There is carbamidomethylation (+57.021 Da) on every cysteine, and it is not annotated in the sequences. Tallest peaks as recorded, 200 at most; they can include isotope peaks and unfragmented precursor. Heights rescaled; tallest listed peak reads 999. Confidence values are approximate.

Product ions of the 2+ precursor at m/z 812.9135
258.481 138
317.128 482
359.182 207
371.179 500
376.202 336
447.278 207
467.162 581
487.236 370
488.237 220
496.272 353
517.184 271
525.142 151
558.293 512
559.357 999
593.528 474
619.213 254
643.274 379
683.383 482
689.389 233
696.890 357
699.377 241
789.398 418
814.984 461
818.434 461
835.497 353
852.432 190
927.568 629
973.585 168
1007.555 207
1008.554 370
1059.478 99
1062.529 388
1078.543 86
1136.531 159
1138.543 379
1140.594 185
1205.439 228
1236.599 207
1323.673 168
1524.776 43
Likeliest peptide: AVMGQMGDYLLSALR (prob. 0.90)
Mods: none | Chemical formula: C70H117N19O21S2 | Theoretical neutral mass: 1623.8113 Da | Explained intensity: 18% | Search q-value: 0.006 | Protein match: Bacterial surface antigen (D15) domain-containing protein (CHLRE_06g308900v5, A0A2K3DRJ6) | Protein's organism: Chlamydomonas reinhardtii | Measured neutral mass: 1623.812 Da | Residues whose order the peaks leave open: A1-M3, G4-Q5, G7-D8, Y9-L10, L11-R15
Identified fragments:
| m/z | ion |
|---|---|
| 487.236 | b5+ |
| 488.237 | b5+ isotope |
| 559.357 | y5+ |
| 835.497 | y7+ |
| 1007.555 | y9+ |
| 1323.673 | y12+ |

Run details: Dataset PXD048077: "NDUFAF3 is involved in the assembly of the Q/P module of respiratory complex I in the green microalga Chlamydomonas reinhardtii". The biological material was derived from Chlamydomonas reinhardtii. Proteins were subjected to digestion with trypsin. Note that the instrument was Q Exactive.